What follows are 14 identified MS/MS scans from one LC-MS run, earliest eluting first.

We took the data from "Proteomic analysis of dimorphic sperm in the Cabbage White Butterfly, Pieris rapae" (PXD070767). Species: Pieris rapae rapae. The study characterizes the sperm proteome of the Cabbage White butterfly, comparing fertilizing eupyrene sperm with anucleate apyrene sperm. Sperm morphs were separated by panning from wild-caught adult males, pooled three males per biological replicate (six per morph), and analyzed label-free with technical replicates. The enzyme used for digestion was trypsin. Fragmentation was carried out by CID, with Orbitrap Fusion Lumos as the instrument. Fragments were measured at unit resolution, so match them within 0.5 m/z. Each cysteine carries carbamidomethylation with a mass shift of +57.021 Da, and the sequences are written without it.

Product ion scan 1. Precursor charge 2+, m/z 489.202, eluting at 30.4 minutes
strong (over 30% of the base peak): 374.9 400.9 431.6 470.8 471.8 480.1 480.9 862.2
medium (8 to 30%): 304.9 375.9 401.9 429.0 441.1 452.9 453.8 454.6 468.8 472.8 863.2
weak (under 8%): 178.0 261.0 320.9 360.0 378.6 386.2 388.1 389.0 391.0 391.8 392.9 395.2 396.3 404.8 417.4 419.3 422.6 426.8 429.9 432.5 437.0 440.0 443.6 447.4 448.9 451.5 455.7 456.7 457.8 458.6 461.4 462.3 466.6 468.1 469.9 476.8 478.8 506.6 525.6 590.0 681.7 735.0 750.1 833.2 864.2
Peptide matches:
1. KVCCGPCP (prob. 90%)
PTMs: only the fixed ones; Explained intensity: 20%
Ions assigned:
m/z 388.1: b3+
m/z 431.6: b7++
m/z 480.1: p-H2O++
m/z 862.2: b7+
m/z 863.2: b7+ 13C

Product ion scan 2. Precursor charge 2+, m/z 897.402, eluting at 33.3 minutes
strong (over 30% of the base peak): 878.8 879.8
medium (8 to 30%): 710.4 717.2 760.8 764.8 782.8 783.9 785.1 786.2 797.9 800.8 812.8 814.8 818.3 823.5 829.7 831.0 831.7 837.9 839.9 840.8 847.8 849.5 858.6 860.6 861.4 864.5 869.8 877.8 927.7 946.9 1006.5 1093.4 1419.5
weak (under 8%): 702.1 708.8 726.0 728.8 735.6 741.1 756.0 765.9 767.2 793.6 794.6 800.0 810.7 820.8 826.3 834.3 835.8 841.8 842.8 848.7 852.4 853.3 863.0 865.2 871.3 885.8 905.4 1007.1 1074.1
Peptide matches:
1. TGDTPQTSTSTPEAGESK (prob. 90%)
PTMs: none; Explained intensity: 16%
Ions assigned:
m/z 710.4: y14++
m/z 717.2: y7+
m/z 760.8: y15++
m/z 818.3: y8+
m/z 871.3: b9-H2O+
m/z 905.4: y9+
m/z 1006.5: y10+
m/z 1093.4: y11+
m/z 1419.5: y14+

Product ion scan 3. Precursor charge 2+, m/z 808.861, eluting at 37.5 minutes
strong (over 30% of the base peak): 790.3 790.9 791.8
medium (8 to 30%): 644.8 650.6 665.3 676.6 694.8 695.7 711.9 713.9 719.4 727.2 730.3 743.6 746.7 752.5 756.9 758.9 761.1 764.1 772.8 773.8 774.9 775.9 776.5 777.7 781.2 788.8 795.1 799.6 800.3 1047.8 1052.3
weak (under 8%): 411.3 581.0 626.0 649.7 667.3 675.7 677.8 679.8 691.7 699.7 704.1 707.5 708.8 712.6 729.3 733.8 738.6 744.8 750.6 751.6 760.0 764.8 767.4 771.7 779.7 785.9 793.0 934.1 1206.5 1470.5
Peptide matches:
1. DGYTEQQQQQYTK (prob. 90%)
PTMs: none; Explained intensity: 3%
Ions assigned:
m/z 411.3: y3+
m/z 667.3: y5+
m/z 1206.5: b10+
m/z 1470.5: b12+

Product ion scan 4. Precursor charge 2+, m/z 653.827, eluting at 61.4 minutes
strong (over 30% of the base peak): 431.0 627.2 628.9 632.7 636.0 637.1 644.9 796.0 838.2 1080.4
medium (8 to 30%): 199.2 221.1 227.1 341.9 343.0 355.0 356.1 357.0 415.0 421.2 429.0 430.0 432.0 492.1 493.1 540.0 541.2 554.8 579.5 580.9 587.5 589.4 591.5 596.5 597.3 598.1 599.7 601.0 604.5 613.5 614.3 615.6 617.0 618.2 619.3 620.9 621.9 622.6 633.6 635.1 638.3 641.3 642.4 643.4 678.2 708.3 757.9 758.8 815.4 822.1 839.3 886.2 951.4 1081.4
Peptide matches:
1. ILELCSVACNK (prob. 99%)
PTMs: only the fixed ones; Explained intensity: 23%
Ions assigned:
m/z 227.1: b2+
m/z 356.1: b3+
m/z 421.2: y3+
m/z 492.1: y4+
m/z 493.1: y4+ 13C
m/z 644.9: p-H2O++
m/z 678.2: y6+
m/z 815.4: b7+
m/z 838.2: y7+
m/z 839.3: y7+ 13C
m/z 951.4: y8+
m/z 1080.4: y9+
m/z 1081.4: y9+ 13C

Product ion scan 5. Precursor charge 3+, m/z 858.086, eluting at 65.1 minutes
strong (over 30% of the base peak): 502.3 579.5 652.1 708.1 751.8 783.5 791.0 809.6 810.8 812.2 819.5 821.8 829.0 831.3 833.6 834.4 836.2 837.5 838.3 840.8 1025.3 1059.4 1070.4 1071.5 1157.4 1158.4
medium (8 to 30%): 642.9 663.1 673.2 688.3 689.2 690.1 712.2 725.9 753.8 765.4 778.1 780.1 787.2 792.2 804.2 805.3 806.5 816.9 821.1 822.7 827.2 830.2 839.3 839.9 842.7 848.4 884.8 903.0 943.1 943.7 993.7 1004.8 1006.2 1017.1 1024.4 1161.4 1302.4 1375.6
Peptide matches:
1. TDAEAVTREEEAISPDGLSVAQQR (prob. 90%)
PTMs: none; Explained intensity: 23%
Ions assigned:
m/z 502.3: y4+
m/z 579.5: y11++
m/z 652.1: b12++
m/z 688.3: y6+
m/z 708.1: b13++
m/z 751.8: b14++
m/z 827.2: b8-NH3+
m/z 943.1: y17++ or b18++
m/z 993.7: y18++
m/z 1070.4: y10+
m/z 1071.5: b21++
m/z 1157.4: y11+
m/z 1302.4: b12+

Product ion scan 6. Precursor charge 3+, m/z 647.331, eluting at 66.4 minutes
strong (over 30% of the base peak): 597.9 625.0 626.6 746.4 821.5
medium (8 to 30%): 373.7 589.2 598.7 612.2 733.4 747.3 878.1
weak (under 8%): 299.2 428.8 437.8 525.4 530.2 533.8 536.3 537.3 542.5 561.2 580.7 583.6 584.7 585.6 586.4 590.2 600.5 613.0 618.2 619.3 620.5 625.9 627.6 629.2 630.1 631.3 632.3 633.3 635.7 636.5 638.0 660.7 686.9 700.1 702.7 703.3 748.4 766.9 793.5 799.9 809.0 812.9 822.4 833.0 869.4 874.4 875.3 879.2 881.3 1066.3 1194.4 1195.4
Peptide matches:
1. ANIGDAHAMGQQPITFIR (prob. 90%)
PTMs: none; Explained intensity: 40%
Ions assigned:
m/z 299.2: b3+
m/z 373.7: y6++
m/z 533.8: b11++
m/z 536.3: y4+
m/z 537.3: y4+ 13C
m/z 589.2: b12-NH3++ or b12-H2O++
m/z 597.9: b12++
m/z 700.1: y12++
m/z 733.4: b8-NH3+
m/z 746.4: y6+
m/z 747.3: y6+ 13C
m/z 821.5: y15++
m/z 878.1: y16++
m/z 881.3: b9+
m/z 1194.4: b12+

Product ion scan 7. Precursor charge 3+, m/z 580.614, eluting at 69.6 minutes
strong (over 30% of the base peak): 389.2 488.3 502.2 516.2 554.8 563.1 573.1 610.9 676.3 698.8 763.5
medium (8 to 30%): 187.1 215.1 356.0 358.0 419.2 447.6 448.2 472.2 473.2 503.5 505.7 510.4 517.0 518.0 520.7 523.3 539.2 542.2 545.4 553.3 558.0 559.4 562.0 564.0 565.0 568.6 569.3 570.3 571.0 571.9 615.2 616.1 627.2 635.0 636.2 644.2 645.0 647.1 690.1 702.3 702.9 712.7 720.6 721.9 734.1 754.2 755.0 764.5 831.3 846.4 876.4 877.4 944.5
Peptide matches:
1. DVDGAYICGSSILNQK (prob. 90%)
PTMs: only the fixed ones; Explained intensity: 32%
Ions assigned:
m/z 187.1: a2+
m/z 215.1: b2+
m/z 389.2: y3+
m/z 447.6: b8++
m/z 502.2: y4+
m/z 563.1: b11++
m/z 610.9: b12-H2O++
m/z 615.2: y5+
m/z 676.3: b13++
m/z 702.3: y6+
m/z 763.5: y14++
m/z 846.4: y8+

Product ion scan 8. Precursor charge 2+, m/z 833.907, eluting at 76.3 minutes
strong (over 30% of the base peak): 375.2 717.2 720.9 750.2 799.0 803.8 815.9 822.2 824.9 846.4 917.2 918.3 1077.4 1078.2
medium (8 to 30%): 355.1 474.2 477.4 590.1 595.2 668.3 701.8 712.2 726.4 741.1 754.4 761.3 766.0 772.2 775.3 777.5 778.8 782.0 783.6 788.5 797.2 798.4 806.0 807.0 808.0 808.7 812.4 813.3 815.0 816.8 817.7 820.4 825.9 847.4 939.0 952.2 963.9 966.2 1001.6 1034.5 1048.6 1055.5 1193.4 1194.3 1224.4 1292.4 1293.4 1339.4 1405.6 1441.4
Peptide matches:
1. LLTDFCAENEVLSR (prob. 99%)
PTMs: only the fixed ones; Explained intensity: 39%
Ions assigned:
m/z 375.2: y3+
m/z 474.2: y4+
m/z 590.1: b5+
m/z 717.2: y6+
m/z 720.9: y12++
m/z 750.2: b6+
m/z 824.9: p-H2O++
m/z 846.4: y7+
m/z 847.4: y7+ 13C
m/z 917.2: y8+
m/z 1077.4: y9+
m/z 1193.4: b10+
m/z 1194.3: b10+ 13C
m/z 1224.4: y10+
m/z 1292.4: b11+
m/z 1293.4: b11+ 13C
m/z 1339.4: y11+
m/z 1405.6: b12+

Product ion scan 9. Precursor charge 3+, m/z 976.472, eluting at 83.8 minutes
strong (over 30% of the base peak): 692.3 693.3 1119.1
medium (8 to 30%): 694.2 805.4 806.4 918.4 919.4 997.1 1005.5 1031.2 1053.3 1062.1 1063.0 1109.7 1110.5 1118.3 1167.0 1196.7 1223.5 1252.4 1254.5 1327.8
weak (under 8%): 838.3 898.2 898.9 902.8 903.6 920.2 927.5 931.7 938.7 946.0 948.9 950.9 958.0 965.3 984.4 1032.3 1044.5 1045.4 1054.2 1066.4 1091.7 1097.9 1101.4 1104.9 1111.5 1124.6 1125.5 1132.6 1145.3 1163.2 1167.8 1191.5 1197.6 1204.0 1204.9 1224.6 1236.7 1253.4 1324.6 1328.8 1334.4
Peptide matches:
1. WSFDGSSTGQAKPEDSDTLLIPSAVYR (prob. 99%)
PTMs: none; Explained intensity: 54%
Ions assigned:
m/z 692.3: y6+
m/z 693.3: y6+ 13C
m/z 805.4: y7+
m/z 806.4: y7+ 13C
m/z 898.2: b17++
m/z 918.4: y8+
m/z 919.4: y8+ 13C
m/z 1005.5: b19++
m/z 1053.3: b10+
m/z 1054.2: b10+ 13C
m/z 1062.1: b20++
m/z 1118.3: b21++
m/z 1132.6: y10+
m/z 1167.0: b22++
m/z 1196.7: y23++
m/z 1252.4: b12+
m/z 1253.4: b12+ 13C
m/z 1254.5: y24++
m/z 1327.8: y25++

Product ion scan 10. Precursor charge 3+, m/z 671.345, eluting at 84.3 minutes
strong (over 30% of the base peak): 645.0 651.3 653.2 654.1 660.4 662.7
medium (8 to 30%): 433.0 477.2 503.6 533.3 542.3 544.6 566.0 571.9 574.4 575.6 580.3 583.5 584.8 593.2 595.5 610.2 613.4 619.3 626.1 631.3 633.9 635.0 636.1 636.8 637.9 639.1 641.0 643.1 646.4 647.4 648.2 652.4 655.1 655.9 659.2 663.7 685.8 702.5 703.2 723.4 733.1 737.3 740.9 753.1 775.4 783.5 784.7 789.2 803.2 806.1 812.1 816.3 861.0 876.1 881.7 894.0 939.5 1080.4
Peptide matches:
1. FKINLSLYEEELADAEK (prob. 90%)
PTMs: none; Explained intensity: 10%
Ions assigned:
m/z 533.3: y5+
m/z 619.3: b10++
m/z 646.4: y6+ or y11-H2O++
m/z 703.2: b6+
m/z 775.4: y7+
m/z 816.3: b7+

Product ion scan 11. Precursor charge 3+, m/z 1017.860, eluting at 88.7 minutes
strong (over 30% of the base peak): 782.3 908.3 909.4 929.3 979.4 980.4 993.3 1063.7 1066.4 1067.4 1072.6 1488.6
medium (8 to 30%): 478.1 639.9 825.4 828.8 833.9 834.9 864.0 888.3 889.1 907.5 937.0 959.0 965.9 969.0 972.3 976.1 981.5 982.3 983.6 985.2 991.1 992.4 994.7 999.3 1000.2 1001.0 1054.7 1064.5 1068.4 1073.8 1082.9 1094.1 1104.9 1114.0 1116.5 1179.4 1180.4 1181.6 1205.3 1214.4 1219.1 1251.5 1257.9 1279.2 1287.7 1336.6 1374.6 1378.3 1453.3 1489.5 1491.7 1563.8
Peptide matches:
1. YKINQQILDGSLDPSEAISAPSVFPYAK (prob. 90%)
PTMs: none; Explained intensity: 46%
Ions assigned:
m/z 478.1: y4+
m/z 782.3: y15++
m/z 888.3: b7+
m/z 908.3: y8+
m/z 937.0: b17++
m/z 979.4: y9+
m/z 980.4: y9+ 13C
m/z 993.3: b18++
m/z 1066.4: y10+
m/z 1067.4: y10+ 13C
m/z 1072.6: b20++
m/z 1082.9: y21++
m/z 1116.5: b9+
m/z 1179.4: y11+
m/z 1214.4: b23++
m/z 1287.7: b24++
m/z 1336.6: b25++
m/z 1453.3: b27++
m/z 1488.6: b13+
m/z 1489.5: b13+ 13C
m/z 1563.8: y15+

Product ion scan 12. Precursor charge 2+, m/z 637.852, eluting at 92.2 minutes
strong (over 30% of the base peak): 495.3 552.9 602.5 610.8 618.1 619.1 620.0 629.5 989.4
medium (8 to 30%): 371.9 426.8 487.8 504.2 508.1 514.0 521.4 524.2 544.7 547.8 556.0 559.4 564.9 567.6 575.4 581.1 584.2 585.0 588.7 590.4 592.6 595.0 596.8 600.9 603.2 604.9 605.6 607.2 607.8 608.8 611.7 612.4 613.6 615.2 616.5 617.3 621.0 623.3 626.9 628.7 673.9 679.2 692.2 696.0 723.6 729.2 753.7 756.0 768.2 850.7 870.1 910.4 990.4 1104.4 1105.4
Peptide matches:
1. GIDPLSLDVFAK (prob. 90%)
PTMs: none; Explained intensity: 21%
Ions assigned:
m/z 495.3: y9++
m/z 552.9: y10++
m/z 910.4: b9+
m/z 989.4: y9+
m/z 990.4: y9+ 13C
m/z 1104.4: y10+
m/z 1105.4: y10+ 13C

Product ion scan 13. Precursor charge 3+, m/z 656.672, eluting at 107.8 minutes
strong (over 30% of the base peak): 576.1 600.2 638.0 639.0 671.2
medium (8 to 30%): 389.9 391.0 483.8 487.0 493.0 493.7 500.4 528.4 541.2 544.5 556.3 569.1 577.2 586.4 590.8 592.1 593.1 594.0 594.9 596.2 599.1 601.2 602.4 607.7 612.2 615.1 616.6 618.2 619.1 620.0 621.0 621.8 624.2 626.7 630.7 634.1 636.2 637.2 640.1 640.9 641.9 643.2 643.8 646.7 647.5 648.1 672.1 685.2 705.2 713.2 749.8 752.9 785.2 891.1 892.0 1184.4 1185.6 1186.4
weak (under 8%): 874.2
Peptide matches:
1. SVIGLSDAEIAQLADYFR (prob. 90%)
PTMs: none; Explained intensity: 16%
Ions assigned:
m/z 593.1: b12++
m/z 600.2: y4+
m/z 601.2: y4+ 13C
m/z 671.2: y5+
m/z 672.1: y5+ 13C
m/z 685.2: b14++
m/z 749.8: y13++

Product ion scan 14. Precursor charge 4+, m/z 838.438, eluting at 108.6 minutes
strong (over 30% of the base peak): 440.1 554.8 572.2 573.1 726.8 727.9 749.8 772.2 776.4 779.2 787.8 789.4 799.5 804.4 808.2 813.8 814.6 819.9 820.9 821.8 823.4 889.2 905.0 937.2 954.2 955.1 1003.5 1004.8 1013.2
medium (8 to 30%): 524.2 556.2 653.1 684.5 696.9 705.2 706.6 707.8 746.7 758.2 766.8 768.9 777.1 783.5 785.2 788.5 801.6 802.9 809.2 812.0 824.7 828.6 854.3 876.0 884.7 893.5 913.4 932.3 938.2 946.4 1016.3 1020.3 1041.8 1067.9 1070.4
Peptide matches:
1. TTILLANLDDFQVVNQIYAQYFPKDPPAR (prob. 90%)
PTMs: none; Explained intensity: 19%
Ions assigned:
m/z 440.1: y4+
m/z 524.2: b5-H2O+
m/z 772.2: b14++
m/z 783.5: y13++
m/z 799.5: y20+++
m/z 893.5: b16++
m/z 937.2: y24+++
m/z 954.2: y16++
m/z 1003.5: y17++
m/z 1067.9: y18++
m/z 1070.4: b10+